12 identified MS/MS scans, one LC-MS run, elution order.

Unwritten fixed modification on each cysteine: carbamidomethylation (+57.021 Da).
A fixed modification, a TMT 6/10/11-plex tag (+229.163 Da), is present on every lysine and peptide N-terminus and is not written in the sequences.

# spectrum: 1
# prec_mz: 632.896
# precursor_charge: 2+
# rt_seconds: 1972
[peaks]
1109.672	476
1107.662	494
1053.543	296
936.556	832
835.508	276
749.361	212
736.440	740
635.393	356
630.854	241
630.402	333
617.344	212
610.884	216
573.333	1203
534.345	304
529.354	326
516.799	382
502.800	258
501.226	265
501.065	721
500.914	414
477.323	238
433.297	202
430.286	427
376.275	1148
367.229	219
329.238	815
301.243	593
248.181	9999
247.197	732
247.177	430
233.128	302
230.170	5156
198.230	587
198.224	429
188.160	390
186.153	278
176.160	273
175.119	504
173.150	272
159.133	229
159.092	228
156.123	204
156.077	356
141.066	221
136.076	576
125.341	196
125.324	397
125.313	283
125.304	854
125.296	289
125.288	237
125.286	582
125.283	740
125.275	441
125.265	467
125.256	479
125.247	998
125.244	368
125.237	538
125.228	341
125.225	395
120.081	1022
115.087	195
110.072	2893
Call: VTVTTGTK [strong]
Mods: only the fixed ones; Chemical formula: C50[13C]8H103N11[15N]2O17; Calculated monoisotopic mass: 1263.7804 Da; Matched intensity: 26%; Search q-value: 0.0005; Neutral mass: 1263.777 Da; Residues whose order the peaks leave open: none
Annotated peaks:
ion	m/z
intact tag	230.170
y1	376.275
y7	936.556
b1	329.238
y5	736.440
a1	301.243
b2	430.286
y4	635.393
b4	630.402
b3	529.354
y3	534.345
y6	835.508
y2	477.323

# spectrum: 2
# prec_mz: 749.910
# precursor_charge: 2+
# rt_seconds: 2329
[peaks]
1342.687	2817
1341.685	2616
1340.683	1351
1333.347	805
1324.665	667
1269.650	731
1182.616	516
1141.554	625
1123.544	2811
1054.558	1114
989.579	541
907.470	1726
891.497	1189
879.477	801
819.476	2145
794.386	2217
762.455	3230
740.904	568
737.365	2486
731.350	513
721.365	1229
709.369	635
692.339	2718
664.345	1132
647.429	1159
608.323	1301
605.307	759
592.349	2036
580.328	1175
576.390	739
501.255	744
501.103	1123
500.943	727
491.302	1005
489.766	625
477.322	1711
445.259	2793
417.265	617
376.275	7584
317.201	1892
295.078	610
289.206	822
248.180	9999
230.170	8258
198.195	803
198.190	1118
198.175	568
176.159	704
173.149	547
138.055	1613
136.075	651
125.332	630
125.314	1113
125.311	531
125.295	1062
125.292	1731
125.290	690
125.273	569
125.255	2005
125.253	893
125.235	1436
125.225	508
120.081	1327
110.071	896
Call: SQYEGITDK [very strong]
Mods: only the fixed ones; Chemical formula: C60[13C]8H109N13[15N]2O22; Calculated monoisotopic mass: 1497.8081 Da; Matched intensity: 45%; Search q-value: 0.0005; Neutral mass: 1497.805 Da; Residues whose order the peaks leave open: none
Annotated peaks:
ion	m/z
intact tag	230.170
y1	376.275
y5	762.455
b8	1123.544
b2	445.259
b4	737.365
b5	794.386
y3	592.349
b1	317.201
b6	907.470
b3	608.323
y6	891.497
a3	580.328
y7	1054.558
y2	491.302
a1	289.206
a6	879.477
Imm-Y	136.075
a4	709.369
a2	417.265
p-18^2	740.904
y8	1182.616

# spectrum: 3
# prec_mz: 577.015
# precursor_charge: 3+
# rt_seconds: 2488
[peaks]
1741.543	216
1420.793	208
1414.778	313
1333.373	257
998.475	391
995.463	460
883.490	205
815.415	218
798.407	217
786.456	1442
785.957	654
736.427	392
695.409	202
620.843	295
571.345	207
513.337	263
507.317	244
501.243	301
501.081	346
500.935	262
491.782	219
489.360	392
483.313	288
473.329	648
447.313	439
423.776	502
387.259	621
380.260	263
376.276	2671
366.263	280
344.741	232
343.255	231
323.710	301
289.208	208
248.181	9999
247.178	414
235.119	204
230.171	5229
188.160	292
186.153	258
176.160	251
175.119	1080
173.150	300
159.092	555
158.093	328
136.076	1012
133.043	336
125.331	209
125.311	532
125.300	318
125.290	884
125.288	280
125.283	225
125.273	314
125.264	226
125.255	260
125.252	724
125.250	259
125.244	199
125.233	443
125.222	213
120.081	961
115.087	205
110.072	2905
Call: KTASFCSLK [strong]
Mods: only the fixed ones; Chemical formula: C69[13C]12H136N15[15N]3O20S; Calculated monoisotopic mass: 1728.0213 Da; Matched intensity: 26%; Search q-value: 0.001; Neutral mass: 1728.023 Da; Residues whose order the peaks leave open: K1-T2, C6-S7
Annotated peaks:
ion	m/z
intact tag	230.171
y1	376.276
Imm-F	120.081
b4^2	423.776
y2	489.360
y4	736.427
Imm-C(cam)	133.043
b7^2	620.843
b3^2	380.260
b2^2	344.741
y5	883.490

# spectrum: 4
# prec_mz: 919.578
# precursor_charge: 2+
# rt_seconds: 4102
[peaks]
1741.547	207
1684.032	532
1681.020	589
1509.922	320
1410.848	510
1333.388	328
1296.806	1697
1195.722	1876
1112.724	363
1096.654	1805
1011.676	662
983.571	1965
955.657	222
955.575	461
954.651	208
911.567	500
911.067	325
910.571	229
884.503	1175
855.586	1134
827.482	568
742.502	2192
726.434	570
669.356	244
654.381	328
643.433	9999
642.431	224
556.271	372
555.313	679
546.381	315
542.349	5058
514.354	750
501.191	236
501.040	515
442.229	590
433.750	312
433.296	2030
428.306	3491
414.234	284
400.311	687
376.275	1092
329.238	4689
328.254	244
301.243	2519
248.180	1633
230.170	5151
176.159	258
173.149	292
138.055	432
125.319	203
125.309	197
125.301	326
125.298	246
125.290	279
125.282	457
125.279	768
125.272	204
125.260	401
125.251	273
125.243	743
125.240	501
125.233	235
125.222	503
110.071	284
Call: VVNPSTGVIVPLGK [very strong]
Mods: only the fixed ones; Chemical formula: C79[13C]8H150N18[15N]2O22; Calculated monoisotopic mass: 1837.1443 Da; Matched intensity: 81%; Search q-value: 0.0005; Neutral mass: 1837.141 Da; Residues whose order the peaks leave open: P4-S5
Annotated peaks:
ion	m/z
y4	643.433
intact tag	230.170
b3	542.349
b1	329.238
b2	428.306
a1	301.243
y5	742.502
y2	433.296
b8	983.571
b10	1195.722
b9	1096.654
y11	1296.806
b7	884.503
y6	855.586
y1	376.275
a3	514.354
a2	400.311
internal PSTGVI	555.313
y8	1011.676
internal PSTGV	442.229
b5	726.434
b6	827.482
y12	1410.848
p-17^2 M+1	911.567
a8	955.575
y9	1112.724
p-17^2	911.067
y13	1509.922
y3	546.381
p-18^2	910.571
y7 M+1	955.657
y7	954.651

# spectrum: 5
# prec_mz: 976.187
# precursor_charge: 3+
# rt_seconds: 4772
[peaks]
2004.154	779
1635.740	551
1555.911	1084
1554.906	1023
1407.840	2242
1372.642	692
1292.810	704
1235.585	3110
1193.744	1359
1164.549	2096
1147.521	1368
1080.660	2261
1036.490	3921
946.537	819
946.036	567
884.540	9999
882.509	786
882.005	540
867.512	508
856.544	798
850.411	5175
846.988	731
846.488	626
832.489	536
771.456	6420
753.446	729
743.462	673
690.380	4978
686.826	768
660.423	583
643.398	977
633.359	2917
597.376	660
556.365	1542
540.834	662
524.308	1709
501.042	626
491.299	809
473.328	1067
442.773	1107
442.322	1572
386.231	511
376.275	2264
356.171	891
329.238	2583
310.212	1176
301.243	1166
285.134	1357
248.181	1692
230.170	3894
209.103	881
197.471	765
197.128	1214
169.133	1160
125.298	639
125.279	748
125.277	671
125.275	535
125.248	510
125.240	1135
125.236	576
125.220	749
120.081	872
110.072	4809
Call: VINSQLPVLVDFHAQWCGPCK [very strong]
Mods: only the fixed ones; Chemical formula: C127[13C]8H210N32[15N]2O34S2; Calculated monoisotopic mass: 2925.5399 Da; Matched intensity: 84%; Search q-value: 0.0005; Neutral mass: 2925.539 Da; Residues whose order the peaks leave open: P7-V8, P19-C20
Annotated peaks:
ion	m/z
b6	884.540
b5	771.456
y5	850.411
y4	690.380
Imm-H	110.072
y6	1036.490
intact tag	230.170
y8	1235.585
y3	633.359
b1	329.238
y1	376.275
b8	1080.660
b11	1407.840
y7	1164.549
internal PVLVD	524.308
b2	442.322
b3	556.365
y7-17	1147.521
b9	1193.744
internal FH	285.134
internal PV	197.128
internal LPV	310.212
a1	301.243
internal PV-28	169.133
b12 M+1	1555.911
b12	1554.906
b4	643.398
internal FHA	356.171
internal HA	209.103
Imm-F	120.081
b15^2 M+1	946.537
a6	856.544
b14^2 M+1	882.509
y9^2	686.826
b13^2 M+1	846.988
b5-18	753.446
b10	1292.810
y9	1372.642
a5	743.462
b13^2	846.488
b15^2	946.036
b14^2	882.005
b6-17	867.512

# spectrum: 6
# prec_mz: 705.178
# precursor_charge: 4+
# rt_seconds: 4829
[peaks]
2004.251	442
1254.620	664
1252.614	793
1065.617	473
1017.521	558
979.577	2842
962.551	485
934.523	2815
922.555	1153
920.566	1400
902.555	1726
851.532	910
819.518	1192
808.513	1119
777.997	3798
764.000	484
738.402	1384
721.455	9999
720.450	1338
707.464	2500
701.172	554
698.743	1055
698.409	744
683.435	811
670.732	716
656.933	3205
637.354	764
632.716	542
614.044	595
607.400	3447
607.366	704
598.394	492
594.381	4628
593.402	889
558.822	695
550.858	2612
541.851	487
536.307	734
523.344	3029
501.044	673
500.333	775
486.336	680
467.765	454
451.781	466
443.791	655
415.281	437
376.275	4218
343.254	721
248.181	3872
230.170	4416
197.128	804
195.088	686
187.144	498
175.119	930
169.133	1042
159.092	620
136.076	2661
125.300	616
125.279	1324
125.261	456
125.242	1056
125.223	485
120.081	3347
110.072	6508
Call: LKEGLTIVELFHGNTLAFK [very strong]
Mods: only the fixed ones; Chemical formula: C124[13C]12H220N27[15N]3O33; Calculated monoisotopic mass: 2816.6773 Da; Matched intensity: 64%; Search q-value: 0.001; Neutral mass: 2816.683 Da; Residues whose order the peaks leave open: K2-E3
Annotated peaks:
ion	m/z
b9^2	721.455
Imm-H	110.072
y3	594.381
intact tag	230.170
y1	376.275
b10^2	777.997
b7^2	607.400
Imm-F	120.081
b8^2	656.933
y2	523.344
y7	979.577
b6^2	550.858
y4	707.464
y6	922.555
y5	808.513
b11^2	851.532
b5^2	500.333
b1	343.254
b14^3	670.732
y8^2	558.822
internal HG	195.088
b4^2	443.791
b13^3	632.716
b7-18^2	598.394
b6-18^2	541.851
y7-17	962.551
b3^2	415.281
Likely also present: LYTLVTYVPVTTCK/3 at m/z 706.08, with y2 536.307, b3 607.366, y3 637.354, b4 720.450, y4 738.402, b5 819.518, b6 920.566, y6 934.523

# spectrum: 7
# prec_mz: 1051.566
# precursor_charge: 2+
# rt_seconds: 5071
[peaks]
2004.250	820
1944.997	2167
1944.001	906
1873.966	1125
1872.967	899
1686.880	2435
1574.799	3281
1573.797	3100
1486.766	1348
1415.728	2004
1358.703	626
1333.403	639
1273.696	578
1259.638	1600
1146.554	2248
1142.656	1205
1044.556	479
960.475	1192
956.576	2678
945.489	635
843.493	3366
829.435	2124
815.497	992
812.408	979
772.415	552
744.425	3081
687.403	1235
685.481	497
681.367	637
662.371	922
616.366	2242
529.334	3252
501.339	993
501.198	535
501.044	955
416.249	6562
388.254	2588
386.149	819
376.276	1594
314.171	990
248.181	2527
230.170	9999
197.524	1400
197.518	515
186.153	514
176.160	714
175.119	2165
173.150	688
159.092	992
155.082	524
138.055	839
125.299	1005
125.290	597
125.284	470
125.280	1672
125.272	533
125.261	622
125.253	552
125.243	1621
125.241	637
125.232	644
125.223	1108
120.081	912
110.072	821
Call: WISAGVIWMGPCQVIR [very strong]
Mods: only the fixed ones; Chemical formula: C94[13C]4H153N24[15N]O22S2; Calculated monoisotopic mass: 2101.1168 Da; Matched intensity: 67%; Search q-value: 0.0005; Neutral mass: 2101.117 Da; Residues whose order the peaks leave open: P11-I15
Annotated peaks:
ion	m/z
intact tag	230.170
b1	416.249
b6	843.493
y14 M+1	1574.799
b2	529.334
y14	1573.797
b5	744.425
b7	956.576
a1	388.254
y15	1686.880
y9	1146.554
b3	616.366
y1	175.119
y7	829.435
y12	1415.728
y10	1259.638
y13	1486.766
b4	687.403
b8	1142.656
y8	960.475
a2	501.339
Imm-W	159.092
a6	815.497
y7-17	812.408
internal PCQ	386.149
y11	1358.703
b9	1273.696
y6	772.415
internal GP	155.082

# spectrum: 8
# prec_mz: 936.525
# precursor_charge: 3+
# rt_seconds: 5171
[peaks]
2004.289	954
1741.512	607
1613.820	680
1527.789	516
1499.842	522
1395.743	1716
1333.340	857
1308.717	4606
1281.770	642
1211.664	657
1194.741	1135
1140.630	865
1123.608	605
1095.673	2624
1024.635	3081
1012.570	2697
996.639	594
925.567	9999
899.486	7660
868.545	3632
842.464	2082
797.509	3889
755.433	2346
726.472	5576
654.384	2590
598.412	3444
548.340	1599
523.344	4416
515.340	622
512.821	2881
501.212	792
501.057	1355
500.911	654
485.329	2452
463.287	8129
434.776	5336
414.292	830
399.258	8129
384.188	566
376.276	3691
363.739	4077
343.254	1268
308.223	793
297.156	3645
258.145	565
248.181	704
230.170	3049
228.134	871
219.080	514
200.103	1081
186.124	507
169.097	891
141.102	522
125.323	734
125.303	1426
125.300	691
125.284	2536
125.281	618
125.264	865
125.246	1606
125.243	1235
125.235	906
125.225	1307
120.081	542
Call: IAALQAAGVAVSMSPAQLGSTMFK [very strong]
Mods: only the fixed ones; Chemical formula: C119[13C]8H213N29[15N]2O35S2; Calculated monoisotopic mass: 2806.5491 Da; Matched intensity: 63%; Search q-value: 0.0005; Neutral mass: 2806.553 Da; Residues whose order the peaks leave open: none
Annotated peaks:
ion	m/z
b8	925.567
y6	899.486
b5	726.472
y10	1308.717
y2	523.344
b6	797.509
y1	376.276
internal PAQ	297.156
b7	868.545
b4	598.412
b9	1024.635
intact tag	230.170
y7	1012.570
b10	1095.673
y3	654.384
b3	485.329
y4	755.433
y5	842.464
y11	1395.743
b1	343.254
b11	1194.741
internal QA	200.103
internal PA	169.097
internal AGV	228.134
y8	1140.630
b2	414.292
y13	1613.820
y9	1211.664
b12	1281.770
y8-17	1123.608
a9	996.639
internal SPAQ	384.188
internal AVS	258.145
Imm-F	120.081
internal PA-28	141.102
b14	1499.842
internal SM	219.080

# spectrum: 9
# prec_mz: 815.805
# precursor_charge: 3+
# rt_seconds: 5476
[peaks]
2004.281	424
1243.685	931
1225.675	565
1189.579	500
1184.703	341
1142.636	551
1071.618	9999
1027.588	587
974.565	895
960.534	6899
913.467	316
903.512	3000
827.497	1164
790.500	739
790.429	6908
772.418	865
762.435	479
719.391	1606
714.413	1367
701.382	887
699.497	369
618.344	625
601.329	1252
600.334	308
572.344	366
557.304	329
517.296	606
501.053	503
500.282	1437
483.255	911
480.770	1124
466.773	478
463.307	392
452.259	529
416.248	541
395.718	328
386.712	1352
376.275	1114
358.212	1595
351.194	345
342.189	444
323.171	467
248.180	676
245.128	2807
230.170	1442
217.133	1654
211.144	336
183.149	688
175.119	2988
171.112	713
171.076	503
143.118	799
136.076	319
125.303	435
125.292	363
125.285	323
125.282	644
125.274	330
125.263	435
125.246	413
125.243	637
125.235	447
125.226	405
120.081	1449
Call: WTTTAIGLSTIPFIITPIDR [very strong]
Mods: only the fixed ones; Chemical formula: C112[13C]4H186N25[15N]O31; Calculated monoisotopic mass: 2444.3882 Da; Matched intensity: 77%; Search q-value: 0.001; Neutral mass: 2444.393 Da; Residues whose order the peaks leave open: L8-T10, P17-D19
Annotated peaks:
ion	m/z
y9	1071.618
b5	790.429
b7	960.534
b6	903.512
y1	175.119
internal PF	245.128
internal PF-28	217.133
b4	719.391
internal IPF	358.212
Imm-F	120.081
intact tag	230.170
y4	500.282
y6	714.413
y5	601.329
y7	827.497
b10-18	1243.685
y4-17	483.255
y8	974.565
b4-18	701.382
b5-18	772.418
internal IG-28	143.118
internal IG	171.112
internal IP-28	183.149
b3	618.344
b2	517.296
b9-18	1142.636
b1	416.248
a5	762.435
internal PFIIT	572.344
y10	1184.703
internal IP	211.144
b3-18	600.334

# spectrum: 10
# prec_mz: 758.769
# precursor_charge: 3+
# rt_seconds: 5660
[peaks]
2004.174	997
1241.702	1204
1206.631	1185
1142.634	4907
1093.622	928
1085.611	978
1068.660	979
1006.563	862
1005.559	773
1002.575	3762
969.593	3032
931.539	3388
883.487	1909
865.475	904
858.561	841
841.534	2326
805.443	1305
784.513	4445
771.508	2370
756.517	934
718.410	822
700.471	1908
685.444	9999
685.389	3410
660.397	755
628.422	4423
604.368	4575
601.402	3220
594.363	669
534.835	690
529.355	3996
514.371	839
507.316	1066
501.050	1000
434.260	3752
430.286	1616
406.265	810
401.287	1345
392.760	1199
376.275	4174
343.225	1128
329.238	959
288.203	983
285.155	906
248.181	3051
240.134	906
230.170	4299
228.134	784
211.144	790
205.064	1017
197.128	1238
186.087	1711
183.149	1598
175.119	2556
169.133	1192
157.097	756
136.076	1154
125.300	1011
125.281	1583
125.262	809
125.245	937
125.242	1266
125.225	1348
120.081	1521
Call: VTVVGVGQVGM(ox)ACAVSILLR [very strong]
Mods: oxidation on M11; Chemical formula: C96[13C]4H177N26[15N]O28S2; Calculated monoisotopic mass: 2273.2802 Da; Matched intensity: 58%; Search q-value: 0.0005; Neutral mass: 2273.285 Da; Residues whose order the peaks leave open: G10-M11
Annotated peaks:
ion	m/z
b5	685.444
y11-64	1142.634
b6	784.513
b4	628.422
intact tag	230.170
b3	529.355
y9	1002.575
y8	931.539
y5	601.402
b8	969.593
y1	175.119
y7	771.508
b7	841.534
y6	700.471
internal GQ	186.087
b2	430.286
y3	401.287
y12-64	1241.702
y11	1206.631
internal GM(ox)	205.064
y2	288.203
b9	1068.660
y10-64	1085.611
b1	329.238
a6	756.517
internal VGQ	285.155
y4	514.371
internal QV	228.134
internal VG	157.097

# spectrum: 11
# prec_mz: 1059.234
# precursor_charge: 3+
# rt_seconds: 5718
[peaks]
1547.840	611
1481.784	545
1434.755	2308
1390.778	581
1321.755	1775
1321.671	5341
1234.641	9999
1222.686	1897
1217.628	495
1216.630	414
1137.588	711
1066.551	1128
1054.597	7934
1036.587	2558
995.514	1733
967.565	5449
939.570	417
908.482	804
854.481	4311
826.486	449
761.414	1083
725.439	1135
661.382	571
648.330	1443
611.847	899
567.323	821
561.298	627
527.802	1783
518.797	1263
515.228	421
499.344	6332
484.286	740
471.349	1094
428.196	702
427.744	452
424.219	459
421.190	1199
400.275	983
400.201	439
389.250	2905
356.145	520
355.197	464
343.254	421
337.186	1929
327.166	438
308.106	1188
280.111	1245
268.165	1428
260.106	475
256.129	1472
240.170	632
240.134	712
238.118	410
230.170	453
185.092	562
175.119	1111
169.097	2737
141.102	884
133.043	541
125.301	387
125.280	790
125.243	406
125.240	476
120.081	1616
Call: LGVPEEISPAVCFLLSPAASFISGDTLR [very strong]
Mods: only the fixed ones; Chemical formula: C141[13C]4H232N33[15N]O43S; Calculated monoisotopic mass: 3174.6838 Da; Matched intensity: 86%; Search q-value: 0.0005; Neutral mass: 3174.680 Da; Residues whose order the peaks leave open: P4-E5, P9-A10, G24-D25, T26-L27
Annotated peaks:
ion	m/z
y12	1234.641
b8	1054.597
b3	499.344
b7	967.565
y13	1321.671
b6	854.481
y3	389.250
internal PA	169.097
b8-18	1036.587
y14	1434.755
b10	1222.686
b11	1321.755
y9	995.514
Imm-F	120.081
internal SPA	256.129
y6	648.330
internal PAV	268.165
internal CF-28	280.111
internal CFL	421.190
internal CF	308.106
b5	725.439
y10	1066.551
y1	175.119
a3	471.349
y7	761.414
b2	400.275
internal PA-28	141.102
y8	908.482
internal PAA	240.134
y11	1137.588
internal PAVC	428.196
y5	561.298
y15	1547.840
internal SP	185.092
b12	1481.784
Imm-C(cam)	133.043
internal PEE	356.145
y12-18 M+1	1217.628
internal VC	260.106
internal SPAV	355.197
intact tag	230.170
a6	826.486
internal SPAA	327.166
b1	343.254
a7	939.570
y12-18	1216.630
internal SPA-18	238.118

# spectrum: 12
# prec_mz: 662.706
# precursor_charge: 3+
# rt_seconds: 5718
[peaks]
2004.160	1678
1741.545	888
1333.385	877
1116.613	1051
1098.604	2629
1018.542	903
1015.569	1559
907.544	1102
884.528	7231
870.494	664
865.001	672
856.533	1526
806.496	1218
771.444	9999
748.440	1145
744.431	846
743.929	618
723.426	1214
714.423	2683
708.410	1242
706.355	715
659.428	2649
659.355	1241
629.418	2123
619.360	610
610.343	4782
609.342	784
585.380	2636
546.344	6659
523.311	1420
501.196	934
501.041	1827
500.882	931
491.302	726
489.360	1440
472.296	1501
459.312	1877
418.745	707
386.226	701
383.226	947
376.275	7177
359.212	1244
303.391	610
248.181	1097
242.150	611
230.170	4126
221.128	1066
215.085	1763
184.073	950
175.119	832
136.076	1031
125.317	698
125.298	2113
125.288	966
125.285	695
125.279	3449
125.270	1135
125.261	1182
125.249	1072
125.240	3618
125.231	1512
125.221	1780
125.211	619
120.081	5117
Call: ELLEGLMTFLSM(ox)K [very strong]
Mods: oxidation on M12; Chemical formula: C84[13C]8H154N16[15N]2O25S2; Calculated monoisotopic mass: 1985.0983 Da; Matched intensity: 59%; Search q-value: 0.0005; Neutral mass: 1985.096 Da; Residues whose order the peaks leave open: none
Annotated peaks:
ion	m/z
b5	771.444
b6	884.528
y1	376.275
y3-64	546.344
Imm-F	120.081
y3	610.343
intact tag	230.170
b4	714.423
y4-64	659.428
b3	585.380
b8-18	1098.604
y2-64	459.312
b7	1015.569
a6	856.533
b2	472.296
y2	523.311
b1	359.212
y5-64	806.496
y4	723.426
y6-64	907.544
b8	1116.613
y5	870.494

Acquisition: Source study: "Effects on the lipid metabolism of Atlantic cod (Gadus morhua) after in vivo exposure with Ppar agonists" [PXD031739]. Sampled organism(s): Gadus morhua. Liver lysed in urea, trypsin digested, TMT 10-plex labelled, high-pH reversed-phase fractionated into 8 fractions, 2-hour nano-LC gradient, Q Exactive HF. The sample: material: liver. Proteolysis: trypsin. The peptide ions were fragmented by HCD.